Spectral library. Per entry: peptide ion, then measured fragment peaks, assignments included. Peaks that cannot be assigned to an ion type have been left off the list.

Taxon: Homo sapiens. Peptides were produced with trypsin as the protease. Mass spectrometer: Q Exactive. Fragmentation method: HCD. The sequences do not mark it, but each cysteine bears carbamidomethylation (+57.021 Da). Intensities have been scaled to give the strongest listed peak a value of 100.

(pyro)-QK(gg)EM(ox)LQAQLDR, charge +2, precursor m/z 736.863
(101.072;7) (Imm-Q)
(175.119;61) (y1)
(290.146;34) (y2)
(326.183;7) (a2)
(354.178;50) (b2)
(403.231;45) (y3)
(465.211;7) (b3-H2O)
(483.221;14) (b3)
(531.290;41) (y4)
(566.258;14) (b4-CH4SO)
(602.328;100) (y5)
(679.344;10) (b5-CH4SO)
(704.865;18) (precursor-CH4SO^2+)
(713.362;15) (y6-NH3)
(715.344;7) (a5)
(730.386;62) (y6)
(743.342;8) (b5)
(843.471;41) (y7)
(926.509;19) (y8-CH4SO)
(990.509;15) (y8)
(1055.552;23) (y9-CH4SO)
(1119.548;16) (y9)
Confidence: confident

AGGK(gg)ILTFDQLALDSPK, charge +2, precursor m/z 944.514
(120.081;9) (Imm-F)
(129.103;21) (y1-H2O)
(147.113;15) (y1)
(221.129;13) (int(TF-CO))
(226.156;9) (y2-H2O)
(244.166;44) (y2)
(249.124;13) (int(TF))
(300.168;17) (int(GK(gg)))
(331.198;45) (y3)
(356.230;12) (int(K(gg)I))
(357.190;26) (int(GGK(gg)))
(413.252;22) (int(GK(gg)I))
(428.227;100) (b4)
(446.226;23) (y4)
(470.273;19) (int(GGK(gg)I))
(513.316;33) (a5)
(523.301;9) (b5-H2O)
(541.311;88) (b5)
(559.310;23) (y5)
(630.348;30) (y6)
(654.395;33) (b6)
(743.430;12) (y7)
(755.445;10) (b7)
(871.493;16) (y8)
(986.517;26) (y9)
(1133.587;37) (y10)
(1234.635;69) (y11)
(1347.720;60) (y12)
(1460.805;27) (y13)
Confidence: confident

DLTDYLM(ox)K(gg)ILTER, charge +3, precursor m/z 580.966
(136.076;31) (Imm-Y)
(175.119;15) (y1)
(201.124;100) (a2)
(217.082;8) (int(TD))
(229.119;18) (b2)
(249.161;6) (int(YL-CO))
(251.103;6) (int(DY-CO))
(277.155;3) (int(YL))
(279.099;5) (int(DY))
(304.162;6) (y2)
(380.146;11) (int(TDY))
(392.182;3) (int(DYL))
(405.210;25) (y3)
(478.781;3) (y7-CH4SO^2+)
(493.232;2) (int(LTDY))
(500.285;3) (y4-H2O)
(503.265;4) (int(LM(ox)K(gg)))
(510.780;6) (y7^2+)
(518.295;39) (y4)
(535.324;3) (y8-CH4SO^2+)
(567.322;4) (y8^2+)
(616.855;3) (y9-CH4SO^2+)
(631.380;18) (y5)
(648.855;5) (y9^2+)
(873.519;13) (y6)
(956.554;8) (y7-CH4SO)
(1020.555;6) (y7)
(1069.642;3) (y8-CH4SO)
Confidence: confident